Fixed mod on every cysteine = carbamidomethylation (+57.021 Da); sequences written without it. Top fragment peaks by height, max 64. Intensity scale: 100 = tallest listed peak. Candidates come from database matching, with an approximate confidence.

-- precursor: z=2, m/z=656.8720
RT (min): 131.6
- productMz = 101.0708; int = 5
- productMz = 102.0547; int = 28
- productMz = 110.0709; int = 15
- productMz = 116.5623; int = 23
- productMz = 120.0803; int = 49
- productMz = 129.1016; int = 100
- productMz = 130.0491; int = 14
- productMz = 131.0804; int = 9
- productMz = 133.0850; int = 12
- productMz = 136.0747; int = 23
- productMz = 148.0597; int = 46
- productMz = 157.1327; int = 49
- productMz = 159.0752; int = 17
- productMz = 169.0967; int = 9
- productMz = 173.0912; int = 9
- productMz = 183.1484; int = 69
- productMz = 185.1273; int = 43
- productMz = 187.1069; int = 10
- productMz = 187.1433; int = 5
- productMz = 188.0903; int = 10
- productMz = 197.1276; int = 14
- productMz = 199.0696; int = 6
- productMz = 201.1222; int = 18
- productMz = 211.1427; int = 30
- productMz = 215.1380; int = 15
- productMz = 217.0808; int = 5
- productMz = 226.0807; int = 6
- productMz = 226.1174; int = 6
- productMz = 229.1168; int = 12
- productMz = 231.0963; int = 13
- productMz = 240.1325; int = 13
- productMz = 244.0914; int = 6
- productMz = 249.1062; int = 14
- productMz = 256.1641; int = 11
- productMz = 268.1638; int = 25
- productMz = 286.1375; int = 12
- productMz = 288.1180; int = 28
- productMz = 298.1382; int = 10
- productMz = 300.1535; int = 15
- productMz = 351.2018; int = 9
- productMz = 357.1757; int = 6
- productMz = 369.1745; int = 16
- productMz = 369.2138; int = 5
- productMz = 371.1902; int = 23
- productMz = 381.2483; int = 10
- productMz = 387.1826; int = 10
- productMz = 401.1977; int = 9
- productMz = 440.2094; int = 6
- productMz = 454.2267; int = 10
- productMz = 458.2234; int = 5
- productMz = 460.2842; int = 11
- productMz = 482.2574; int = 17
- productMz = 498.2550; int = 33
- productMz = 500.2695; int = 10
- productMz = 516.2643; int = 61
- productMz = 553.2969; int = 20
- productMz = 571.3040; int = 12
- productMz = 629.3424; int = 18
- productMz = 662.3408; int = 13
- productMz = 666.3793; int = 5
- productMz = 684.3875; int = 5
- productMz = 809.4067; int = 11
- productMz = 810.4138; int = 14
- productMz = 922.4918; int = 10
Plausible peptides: {"AIADVTIIPIGTE": "99%"}
PTMs: none
Source protein: UPF0045 protein YqgV (yqgV, P54499)
Residues: 2-14
Species: Bacillus subtilis
Neutral mass: 1311.729 Da
Peptide ends: one end was not made by the enzyme
Labelled peaks:
m/z 148.0597: y1
m/z 249.1062: y2
m/z 516.2643: y5
m/z 629.3424: y6
m/z 185.1273: b2
m/z 256.1641: b3
m/z 371.1902: b4
m/z 571.3040: b6
m/z 684.3875: b7
m/z 130.0491: y1-18
m/z 231.0963: y2-18
m/z 288.1180: y3-18
m/z 401.1977: y4-18
m/z 498.2550: y5-18
m/z 553.2969: b6-18
m/z 666.3793: b7-18
m/z 157.1327: a2
m/z 268.1638: int. PIG
m/z 286.1375: int. ADV
m/z 300.1535: int. IAD
m/z 369.2138: int. PIGT
m/z 381.2483: int. IPIG
m/z 387.1826: int. ADVT
m/z 102.0547: immonium E

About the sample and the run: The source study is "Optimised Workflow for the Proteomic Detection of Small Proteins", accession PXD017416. Derived from Bacillus subtilis subsp. subtilis str. 168. Conditions of this sample: strain: 168 trp+; material: cells (intracellular proteins); extract: Lys-C digest; method: Q Exactive, HCD. Fragmented by HCD.